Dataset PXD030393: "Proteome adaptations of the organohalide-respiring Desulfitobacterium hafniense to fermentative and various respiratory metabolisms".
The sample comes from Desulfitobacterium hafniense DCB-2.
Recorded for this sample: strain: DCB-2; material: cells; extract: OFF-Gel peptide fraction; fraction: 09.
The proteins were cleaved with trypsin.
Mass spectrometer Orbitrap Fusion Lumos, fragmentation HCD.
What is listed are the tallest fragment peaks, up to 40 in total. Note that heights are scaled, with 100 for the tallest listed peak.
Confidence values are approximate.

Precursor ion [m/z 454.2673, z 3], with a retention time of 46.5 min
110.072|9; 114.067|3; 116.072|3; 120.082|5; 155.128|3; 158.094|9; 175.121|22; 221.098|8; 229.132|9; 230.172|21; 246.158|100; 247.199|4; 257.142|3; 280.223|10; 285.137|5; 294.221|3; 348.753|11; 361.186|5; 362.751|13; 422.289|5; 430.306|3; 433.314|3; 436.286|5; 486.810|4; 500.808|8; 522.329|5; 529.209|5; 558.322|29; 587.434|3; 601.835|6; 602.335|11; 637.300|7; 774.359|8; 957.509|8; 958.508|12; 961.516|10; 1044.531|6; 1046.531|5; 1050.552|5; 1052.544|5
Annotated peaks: 175.121: y1, 246.158: y2, 361.186: y3, 637.300: y5, 774.359: y6, 587.434: b1, 294.221: b1^2, 362.751: b2^2, 436.286: b3^2, 500.808: b4^2, 558.322: b5^2, 158.094: y1-NH3, 229.132: y2-NH3, 257.142: internal-HF-CO, 285.137: internal-HF, 529.209: internal-HFED, 110.072: imm(H), 120.082: imm(F), 230.172: whole tag
Proposed sequence: [+229.1629]-K[+229.1629]HFEDAR (very strong, 99%)
PTMs: a TMT 6/10/11-plex tag on the N-terminus and a TMT 6/10/11-plex tag on K1; Chemical formula: C55[13C]8H99N15[15N]2O16; Calculated monoisotopic mass: 1359.7665 Da; Precursor error: +10.0 ppm; Bonds covered: 6 of 6; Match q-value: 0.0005; From protein: Uncharacterized protein (Dhaf_4011, B8FT05); Location: 251-257; Taxon: Desulfitobacterium hafniense